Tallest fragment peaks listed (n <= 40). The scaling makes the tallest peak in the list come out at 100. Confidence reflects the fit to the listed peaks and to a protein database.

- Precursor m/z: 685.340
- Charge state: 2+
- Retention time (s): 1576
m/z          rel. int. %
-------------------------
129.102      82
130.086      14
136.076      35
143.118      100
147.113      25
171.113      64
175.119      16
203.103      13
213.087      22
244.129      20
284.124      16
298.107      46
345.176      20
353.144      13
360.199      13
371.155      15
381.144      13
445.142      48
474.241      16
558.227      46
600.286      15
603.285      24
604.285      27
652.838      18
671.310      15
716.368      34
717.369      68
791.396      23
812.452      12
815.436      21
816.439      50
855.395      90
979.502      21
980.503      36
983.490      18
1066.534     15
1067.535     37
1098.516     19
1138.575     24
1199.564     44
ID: AVTDKPSLLM[Oxidation]C[Trioxidation]K
Reliability: fairly confident
PTMs: oxidation on M10 and trioxidation on C11; Elemental formula: C56H100N14O21S2; Share of listed intensity explained: 59%; Residues whose order the peaks leave open: A1-V2, P6-S7
Fragment ions: 129.10 -> y1-H2O, 130.09 -> y1-NH3, 143.12 -> a2, 147.11 -> y1, 171.11 -> b2, 244.13 -> DK internal, 298.11 -> y2, 345.18 -> TDK internal, 381.14 -> y3-CH4SO, 445.14 -> y3, 558.23 -> y4, 600.29 -> y10++, 603.29 -> b11-H2O++, 671.31 -> y5, 791.40 -> y7-CH4SO, 812.45 -> b8, 855.40 -> y7, 983.49 -> y8, 1098.52 -> y9, 1199.56 -> y10

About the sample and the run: Digestion was done with trypsin. Peptides were fragmented with HCD and the spectra were recorded on Orbitrap Exploris 480.